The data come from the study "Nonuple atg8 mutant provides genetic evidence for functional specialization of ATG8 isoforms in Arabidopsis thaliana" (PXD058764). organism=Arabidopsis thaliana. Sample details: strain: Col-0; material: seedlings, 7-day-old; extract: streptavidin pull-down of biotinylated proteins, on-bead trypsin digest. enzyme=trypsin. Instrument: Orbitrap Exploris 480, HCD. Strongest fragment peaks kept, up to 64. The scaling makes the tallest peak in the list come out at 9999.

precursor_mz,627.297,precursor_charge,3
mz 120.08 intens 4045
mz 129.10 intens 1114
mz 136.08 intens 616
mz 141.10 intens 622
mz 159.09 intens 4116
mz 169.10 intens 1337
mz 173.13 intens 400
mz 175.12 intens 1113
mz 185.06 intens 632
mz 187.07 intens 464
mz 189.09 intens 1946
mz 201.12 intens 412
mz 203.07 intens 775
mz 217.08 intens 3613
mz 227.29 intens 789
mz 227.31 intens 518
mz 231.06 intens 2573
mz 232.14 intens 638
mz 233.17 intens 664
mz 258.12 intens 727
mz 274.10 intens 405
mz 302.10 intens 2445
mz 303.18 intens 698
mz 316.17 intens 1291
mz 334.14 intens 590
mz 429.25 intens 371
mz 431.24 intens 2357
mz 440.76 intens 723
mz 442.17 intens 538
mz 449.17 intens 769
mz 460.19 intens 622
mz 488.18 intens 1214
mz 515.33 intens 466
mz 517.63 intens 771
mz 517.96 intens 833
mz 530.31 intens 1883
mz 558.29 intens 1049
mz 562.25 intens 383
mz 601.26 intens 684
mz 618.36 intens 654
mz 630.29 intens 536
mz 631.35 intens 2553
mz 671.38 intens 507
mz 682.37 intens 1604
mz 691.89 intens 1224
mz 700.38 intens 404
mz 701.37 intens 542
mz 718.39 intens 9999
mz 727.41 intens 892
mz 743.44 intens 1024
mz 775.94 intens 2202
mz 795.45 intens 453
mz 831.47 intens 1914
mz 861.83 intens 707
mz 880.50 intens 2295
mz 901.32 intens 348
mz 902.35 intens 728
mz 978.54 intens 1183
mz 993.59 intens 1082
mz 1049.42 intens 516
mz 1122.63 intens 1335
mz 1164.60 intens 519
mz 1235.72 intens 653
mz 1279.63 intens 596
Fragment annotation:
y6 718.39
immonium W 159.09
immonium F 120.08
b2 231.06
y5 631.35
b3 302.10
y3 431.24
ST internal 189.09
y7 831.47
y4 530.31
b4 488.18
y8 978.54
y1 175.12
a2 203.07
DGEF internal 449.17
b8 902.35
AW internal 258.12
y2 303.18
b5 601.26
a4 460.19
y11 1279.63
GEF internal 334.14
y6-NH3 701.37
y10 1164.60
b9 1049.42
DA internal 187.07
IS internal 201.12
a3 274.10
y6-H2O 700.38
IS-CO internal 173.13
Proposed sequence: DDAWLDGEFISTVQQR 99%
Modified residues: none | Intensity explained: 59% | Precursor neutral mass: 1878.869 Da | Stretches of unproven order: G7-E8